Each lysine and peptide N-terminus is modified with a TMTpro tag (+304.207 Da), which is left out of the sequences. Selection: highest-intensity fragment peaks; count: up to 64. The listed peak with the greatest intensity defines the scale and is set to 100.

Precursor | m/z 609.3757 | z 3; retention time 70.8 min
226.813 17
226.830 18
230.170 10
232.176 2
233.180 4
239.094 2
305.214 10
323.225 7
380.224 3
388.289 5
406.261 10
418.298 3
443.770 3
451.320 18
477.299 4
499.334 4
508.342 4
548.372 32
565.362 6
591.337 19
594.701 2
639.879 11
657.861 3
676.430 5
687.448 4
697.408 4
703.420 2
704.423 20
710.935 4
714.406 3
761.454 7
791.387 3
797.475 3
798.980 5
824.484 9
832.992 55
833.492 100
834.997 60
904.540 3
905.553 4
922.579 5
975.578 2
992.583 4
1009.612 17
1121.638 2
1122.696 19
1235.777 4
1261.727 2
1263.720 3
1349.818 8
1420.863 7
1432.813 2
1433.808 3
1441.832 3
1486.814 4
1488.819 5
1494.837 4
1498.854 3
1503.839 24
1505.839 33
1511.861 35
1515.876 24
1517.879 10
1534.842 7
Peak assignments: 451.32 y1 +K, 548.37 y2 +P, 922.58 y5 +AFR, 1009.61 y6 +S, 1122.70 y7 +I, 1235.78 y8 +I, 1349.82 y9 +N, 1420.86 y10 +A, 710.94 y10(2+), 406.26 b1 +T, 477.30 b2 +A, 591.34 b3 +N, 704.42 b4 +I, 904.54 b6 +IS, 975.58 b7 +A, 639.88 b9(2+) +FR, 687.45 y3-NH3, 905.55 y5-NH3, 992.58 y6-NH3, 1261.73 b9-NH3, 676.43 a4, 305.21 cleaved tag
Peptide: TANIISAFRPK - firm
Modified residues: only the fixed ones; Elemental formula: C71[13C]14H142N18[15N]4O21; Calculated mass: 1825.1071 Da; Error: -1.0 ppm; Backbone bonds with an ion: 9 of 10; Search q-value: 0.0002; Species: Bdellovibrio bacteriovorus; Order taken from the database: F8-R9

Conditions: The material is from Bdellovibrio bacteriovorus HD100. Proteins were digested with trypsin. Instrument used: Orbitrap Fusion Lumos.